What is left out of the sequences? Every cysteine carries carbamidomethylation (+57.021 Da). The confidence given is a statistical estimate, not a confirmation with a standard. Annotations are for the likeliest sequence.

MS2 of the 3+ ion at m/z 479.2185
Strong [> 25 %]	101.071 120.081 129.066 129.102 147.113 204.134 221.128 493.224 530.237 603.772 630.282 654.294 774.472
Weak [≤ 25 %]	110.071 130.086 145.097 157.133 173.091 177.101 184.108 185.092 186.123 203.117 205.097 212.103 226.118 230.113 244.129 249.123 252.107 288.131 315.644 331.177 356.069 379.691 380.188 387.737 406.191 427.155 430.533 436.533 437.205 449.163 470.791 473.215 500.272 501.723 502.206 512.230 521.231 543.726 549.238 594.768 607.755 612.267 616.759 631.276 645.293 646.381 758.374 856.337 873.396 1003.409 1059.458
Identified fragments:
147.113 → y1
204.134 → y2
406.191 → y4
493.224 → y5
630.282 → y6
315.644 → y6^2
758.374 → y7
379.691 → y7^2
873.396 → y8
437.205 → y8^2
501.723 → y9^2
1059.458 → y10
530.237 → y10^2
603.772 → y11^2
654.294 → y12^2
436.533 → y12^3
129.066 → b2
230.113 → b3
616.759 → b12^2
129.102 → y1-18
130.086 → y1-17
186.123 → y2-18
612.267 → y6-18
521.231 → y10-18^2
594.768 → y11-18^2
645.293 → y12-18^2
212.103 → b3-18
607.755 → b12-18^2
101.071 → a2
473.215 → p-18^3
145.097 → AT-28 internal
173.091 → AT internal
177.101 → FG-28 internal
205.097 → FG internal
221.128 → TF-28 internal
244.129 → DK internal
249.123 → TF internal
427.155 → HSSD internal
449.163 → FGED internal
110.071 → imm(H)
120.081 → imm(F)
Proposed sequence: GATFGEDKHSSDGK
P(correct): 99%
Modifications: none; Elemental formula: C59H90N18O24; Bonds covered: 11 of 13; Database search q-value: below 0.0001; Neutral mass: 1434.634 Da

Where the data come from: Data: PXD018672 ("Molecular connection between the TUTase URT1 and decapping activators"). Sample source (organism): Arabidopsis thaliana. Digestion protease: trypsin.